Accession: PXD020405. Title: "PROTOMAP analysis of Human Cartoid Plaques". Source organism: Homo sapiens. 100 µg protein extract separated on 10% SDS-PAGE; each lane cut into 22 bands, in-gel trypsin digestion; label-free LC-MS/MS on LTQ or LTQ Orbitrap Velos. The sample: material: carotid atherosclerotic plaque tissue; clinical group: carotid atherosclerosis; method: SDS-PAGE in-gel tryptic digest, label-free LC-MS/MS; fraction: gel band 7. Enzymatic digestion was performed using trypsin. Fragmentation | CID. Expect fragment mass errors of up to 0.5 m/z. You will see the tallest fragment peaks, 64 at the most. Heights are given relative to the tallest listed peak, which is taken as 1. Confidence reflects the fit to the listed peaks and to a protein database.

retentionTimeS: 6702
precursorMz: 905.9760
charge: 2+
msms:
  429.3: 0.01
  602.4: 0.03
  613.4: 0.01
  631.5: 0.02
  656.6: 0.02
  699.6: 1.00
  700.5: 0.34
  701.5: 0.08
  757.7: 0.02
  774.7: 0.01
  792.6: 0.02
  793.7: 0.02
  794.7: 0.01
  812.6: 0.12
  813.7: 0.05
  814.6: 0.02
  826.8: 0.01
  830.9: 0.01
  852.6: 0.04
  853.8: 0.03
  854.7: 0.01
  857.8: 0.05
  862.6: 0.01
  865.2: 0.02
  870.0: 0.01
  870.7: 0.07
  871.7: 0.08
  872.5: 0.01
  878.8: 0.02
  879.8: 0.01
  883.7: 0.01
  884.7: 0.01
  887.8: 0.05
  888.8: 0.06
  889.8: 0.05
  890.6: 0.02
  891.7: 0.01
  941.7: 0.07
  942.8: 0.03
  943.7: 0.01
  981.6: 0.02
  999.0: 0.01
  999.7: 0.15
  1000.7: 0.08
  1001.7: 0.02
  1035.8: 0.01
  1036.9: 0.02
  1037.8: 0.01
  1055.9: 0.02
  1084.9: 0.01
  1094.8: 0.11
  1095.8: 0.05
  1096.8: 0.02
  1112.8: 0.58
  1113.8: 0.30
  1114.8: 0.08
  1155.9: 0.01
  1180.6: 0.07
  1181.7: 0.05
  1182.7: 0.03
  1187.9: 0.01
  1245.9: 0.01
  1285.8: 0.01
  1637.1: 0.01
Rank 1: DAVQLETLELPPGC(pam)VR
Est. probability: 35%
Also possible: none in contention
Observed mass: 1809.937 Da
Peak identities:
ion	m/z
y5	602.4
y6	699.6
y6+i	700.5
y7	812.6
y7+i	813.7
b8-H2O	852.6
b8-H2O+i	853.8
b8	870.7
y8	941.7
y8+i	942.8
b9-H2O	981.6
b9	999.7
b9+i	1000.7
b10-H2O	1094.8
b10	1112.8
b10+i	1113.8